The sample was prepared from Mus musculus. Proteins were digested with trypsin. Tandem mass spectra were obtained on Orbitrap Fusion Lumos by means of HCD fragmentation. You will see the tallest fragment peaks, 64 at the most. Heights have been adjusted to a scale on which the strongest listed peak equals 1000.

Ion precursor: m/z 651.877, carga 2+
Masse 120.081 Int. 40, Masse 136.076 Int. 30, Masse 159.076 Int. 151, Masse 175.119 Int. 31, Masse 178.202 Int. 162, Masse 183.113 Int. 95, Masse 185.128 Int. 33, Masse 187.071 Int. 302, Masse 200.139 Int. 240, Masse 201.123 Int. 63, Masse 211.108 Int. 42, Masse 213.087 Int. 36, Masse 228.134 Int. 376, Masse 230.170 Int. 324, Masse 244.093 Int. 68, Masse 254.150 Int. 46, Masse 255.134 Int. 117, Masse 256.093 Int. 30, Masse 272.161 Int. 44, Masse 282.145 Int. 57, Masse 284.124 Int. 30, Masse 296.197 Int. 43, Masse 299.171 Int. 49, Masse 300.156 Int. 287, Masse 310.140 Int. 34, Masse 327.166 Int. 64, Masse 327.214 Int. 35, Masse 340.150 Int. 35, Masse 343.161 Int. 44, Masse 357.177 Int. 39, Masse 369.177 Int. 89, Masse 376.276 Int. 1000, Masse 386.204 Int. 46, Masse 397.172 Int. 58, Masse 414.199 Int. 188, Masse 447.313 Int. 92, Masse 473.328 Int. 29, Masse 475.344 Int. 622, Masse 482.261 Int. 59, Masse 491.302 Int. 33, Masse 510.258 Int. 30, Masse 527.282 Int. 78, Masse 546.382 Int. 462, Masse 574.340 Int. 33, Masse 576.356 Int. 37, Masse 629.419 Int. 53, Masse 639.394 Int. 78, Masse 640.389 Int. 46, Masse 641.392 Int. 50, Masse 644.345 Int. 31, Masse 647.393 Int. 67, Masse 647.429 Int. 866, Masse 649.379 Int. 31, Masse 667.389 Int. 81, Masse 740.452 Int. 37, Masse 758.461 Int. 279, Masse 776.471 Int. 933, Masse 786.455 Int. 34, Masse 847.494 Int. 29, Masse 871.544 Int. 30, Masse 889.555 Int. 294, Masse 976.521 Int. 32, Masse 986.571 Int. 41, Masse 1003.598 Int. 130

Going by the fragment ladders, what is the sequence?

A neutral mass of 1301.739 Da follows from the precursor at m/z 651.877 with charge 2+.

y fragments, read from the C-terminus, starting with one water and one proton (19.018):
y1 376.276: +357.258 = K(+229.16)
y2 475.344: +99.068 = V
y3 546.382: +71.038 = A
y4 647.429: +101.047 = T
y5 776.471: +129.042 = E
y6 889.555: +113.084 = L/I
y7 1003.598: +114.043 = N
Beyond the last y ion, up to the whole peptide (MH+): 299.15 = maybe L/I + W; order not shown

In the b series, reading runs from the N-terminus and begins at a proton (1.007):
b ion 187.071: +186.064 = maybe W, or A + D, or E + G; order not shown
b ion 300.156: +113.085 = L/I
b ion 414.199: +114.043 = N
b ion 527.282: +113.083 = L/I

That gives {186.064}LNLETAVK(tmt); these steps do not settle the rest. Mass does not tell L from I, so L stands for either.

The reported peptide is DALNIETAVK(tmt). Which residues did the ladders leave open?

The gap of 186.064 is DA, calculated 186.064.
Its calculated mass is 1301.739 Da, and the precursor gives 1301.739.

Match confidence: confident
Annotation: 159.076 a2, 185.128 internal AL, 187.071 b2, 200.139 internal LN-CO, 228.134 internal LN, 230.170 cleaved tag, 272.161 a3, 282.145 b3-H2O, 299.171 internal ALN, 300.156 b3, 357.177 internal NIE, 376.276 y1, 386.204 a4, 397.172 b4-NH3, 414.199 b4, 475.344 y2, 510.258 b5-NH3, 527.282 b5, 546.382 y3, 629.419 y4-H2O, 647.429 y4, 758.461 y5-H2O, 776.471 y5, 871.544 y6-H2O, 889.555 y6, 986.571 y7-NH3, 1003.598 y7